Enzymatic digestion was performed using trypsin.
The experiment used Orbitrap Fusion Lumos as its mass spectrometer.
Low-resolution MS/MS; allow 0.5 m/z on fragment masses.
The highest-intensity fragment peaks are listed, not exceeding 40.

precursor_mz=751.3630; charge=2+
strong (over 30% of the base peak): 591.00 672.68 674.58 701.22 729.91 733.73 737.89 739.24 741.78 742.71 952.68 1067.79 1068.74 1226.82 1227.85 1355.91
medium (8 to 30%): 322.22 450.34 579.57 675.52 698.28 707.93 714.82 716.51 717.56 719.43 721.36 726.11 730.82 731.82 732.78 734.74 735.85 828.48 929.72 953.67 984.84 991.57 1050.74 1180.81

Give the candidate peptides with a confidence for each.
TGYIDYDRLEEK - 99%

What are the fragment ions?
b10+ 1226.82, prec-H2O++ 742.71, y8+ 1067.79, y7+ 952.68, y5+ 674.58, b10+ isotope 1227.85, y10++ 672.68, y8+ isotope 1068.74, b11+ 1355.91, y9++ 591.00, y11++ 701.22, y9+ 1180.81, y7+ isotope 953.67, b3+ 322.22, b7+ 828.48, y8-NH3+ 1050.74, y5+ isotope 675.52

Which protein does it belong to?
Serine hydroxymethyltransferase (SELMODRAFT_270660, D8RA85), residues 165 to 176; number of other genes with the same peptide: 1.

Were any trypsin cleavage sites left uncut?
The peptide has 1, after R8.

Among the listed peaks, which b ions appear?
b3, b7, b10 and b11.

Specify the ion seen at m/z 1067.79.
m/z 1067.79 is labelled y8+, which refers to the last 8 residues (DYDRLEEK), charge 1+.